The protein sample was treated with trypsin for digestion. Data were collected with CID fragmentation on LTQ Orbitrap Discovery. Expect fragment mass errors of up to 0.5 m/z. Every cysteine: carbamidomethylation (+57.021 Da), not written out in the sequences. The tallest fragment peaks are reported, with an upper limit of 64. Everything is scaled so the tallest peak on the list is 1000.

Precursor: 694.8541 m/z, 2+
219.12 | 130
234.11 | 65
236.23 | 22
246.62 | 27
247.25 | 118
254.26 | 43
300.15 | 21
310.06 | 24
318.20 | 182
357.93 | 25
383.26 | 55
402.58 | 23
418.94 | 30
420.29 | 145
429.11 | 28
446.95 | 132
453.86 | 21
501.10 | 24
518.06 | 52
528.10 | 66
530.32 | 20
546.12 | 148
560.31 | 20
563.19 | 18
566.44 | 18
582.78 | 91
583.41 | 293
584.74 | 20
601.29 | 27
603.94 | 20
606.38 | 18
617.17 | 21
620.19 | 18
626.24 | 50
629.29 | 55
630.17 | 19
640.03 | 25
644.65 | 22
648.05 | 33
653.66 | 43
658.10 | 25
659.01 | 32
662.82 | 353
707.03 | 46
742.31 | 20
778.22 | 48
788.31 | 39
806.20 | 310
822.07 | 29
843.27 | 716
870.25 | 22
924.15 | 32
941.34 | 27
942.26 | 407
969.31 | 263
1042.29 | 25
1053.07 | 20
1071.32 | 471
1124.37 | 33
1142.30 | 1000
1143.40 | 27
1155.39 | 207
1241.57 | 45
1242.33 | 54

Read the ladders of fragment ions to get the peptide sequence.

Precursor: m/z 694.8541; charge: 2+; neutral mass: 1387.694 Da.

y ladder, starting at 19.018 for water plus a proton, read from the C-terminus:
y2 234.11: +215.09 = a gap that may be K/Q + S, or N + T (this step gives no order)
y3 420.29: +186.18 = W
y4 583.41: +163.12 = Y
y6 843.27: +259.86 = a gap that may be E + M, or F + L/I, or L/I + M(+15.99), or P + Y (this step gives no order)
y7 942.26: +98.99 = V
y8 1071.32: +129.06 = E
y9 1142.30: +70.98 = A
y10 1241.57: +99.27 = V
From the last y ion to the whole peptide (MH+): 147.13 = a gap consistent with F, or M(+15.99)

Take a proton (1.007) as the start and read the b series from the N-terminus:
b2 247.25: +246.24 = a gap that may be D + M, or F + V, or M(+15.99) + V (this step gives no order)
b3 318.20: +70.95 = A
b4 446.95: +128.75 = E
b5 546.12: +99.17 = V
b7 806.20: +260.08 = a gap that may be E + M, or F + L/I, or L/I + M(+15.99), or P + Y (this step gives no order)
b8 969.31: +163.11 = Y
b9 1155.39: +186.08 = W
b10 1242.33: +86.94 = S
From the last b ion to the whole peptide (MH+, less water): 128.36 = K/Q

Result: (147.13 Da)VAEV(260.08 Da)YWS(K/Q), incomplete where a mass is shown.

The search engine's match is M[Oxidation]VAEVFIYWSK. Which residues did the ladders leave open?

M[Oxidation] weighs 147.035, for the gap of 147.13.
FI weighs 260.152, for the gap of 260.08.
Whole peptide: calculated 1387.685 Da, measured 1387.694.

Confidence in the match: almost certain
Annotation:
y(9) 1142.30
y(6) 843.27
y(8) 1071.32
y(7) 942.26
b(7) 806.20
y(4) 583.41
b(8) 969.31
b(9) 1155.39
b(3) 318.20
b(5) 546.12
y(3) 420.29
b(4) 446.95
a(2) 219.12
b(2) 247.25
b(5)-H2O 528.10
y(2) 234.11
b(10) 1242.33
a(7) 778.22
y(10) 1241.57
b(7)-H2O 788.31
y(9)-H2O 1124.37
a(4) 418.94
b(4)-H2O 429.11
y(9) isotope 1143.40
a(8) 941.34
b(3)-H2O 300.15